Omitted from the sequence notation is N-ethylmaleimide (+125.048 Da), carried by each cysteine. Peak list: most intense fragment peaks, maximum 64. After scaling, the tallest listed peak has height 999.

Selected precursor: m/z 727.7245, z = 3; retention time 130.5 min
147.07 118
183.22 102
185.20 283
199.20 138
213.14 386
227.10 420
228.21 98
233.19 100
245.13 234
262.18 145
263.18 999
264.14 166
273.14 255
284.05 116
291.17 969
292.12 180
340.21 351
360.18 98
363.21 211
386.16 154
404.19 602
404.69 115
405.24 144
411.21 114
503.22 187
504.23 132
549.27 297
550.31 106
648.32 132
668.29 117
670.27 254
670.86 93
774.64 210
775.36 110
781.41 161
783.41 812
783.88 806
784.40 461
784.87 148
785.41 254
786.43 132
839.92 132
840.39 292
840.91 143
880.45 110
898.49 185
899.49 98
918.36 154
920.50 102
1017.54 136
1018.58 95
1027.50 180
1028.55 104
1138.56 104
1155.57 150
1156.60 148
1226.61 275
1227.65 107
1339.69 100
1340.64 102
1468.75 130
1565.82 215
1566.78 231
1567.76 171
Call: [Acetyl]-TFLVIPELAQELHVWTDK - 85%
Mass error: -0.0 ppm
Explained intensity: 57%
Bonds covered: 16 of 17
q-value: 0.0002
Precursor neutral mass: 2180.152 Da
Fragment matches: 147.07 -> y1 | 262.18 -> y2 | 363.21 -> y3 | 549.27 -> y4 | 648.32 -> y5 | 785.41 -> y6 | 898.49 -> y7 | 1027.50 -> y8 | 1155.57 -> y9 | 1226.61 -> y10 | 1339.69 -> y11 | 670.27 -> y11++ | 1468.75 -> y12 | 1565.82 -> y13 | 783.41 -> y13++ | 840.39 -> y14++ | 291.17 -> b2 | 404.19 -> b3 | 503.22 -> b4 | 245.13 -> y2-NH3 | 1138.56 -> y9-NH3 | 273.14 -> b2-H2O | 263.18 -> a2 | 386.16 -> y9+++ or b3-H2O | 880.45 -> y7-H2O or y15-H2O++ | 550.31 -> y4 isotope | 786.43 -> y6 isotope | 899.49 -> y7 isotope | 1028.55 -> y8 isotope | 1227.65 -> y10 isotope | 1340.64 -> y11 isotope | 1566.78 -> y13 isotope

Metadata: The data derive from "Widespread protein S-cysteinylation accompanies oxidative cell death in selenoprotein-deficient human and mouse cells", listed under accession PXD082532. Species listed for the study: Homo sapiens and Mus musculus. Sample conditions: extract: in-gel tryptic digest. For digestion, trypsin was used. Instrument and fragmentation method: Orbitrap Fusion Lumos, HCD. Fragments were measured at unit resolution, so match them within 0.5 m/z.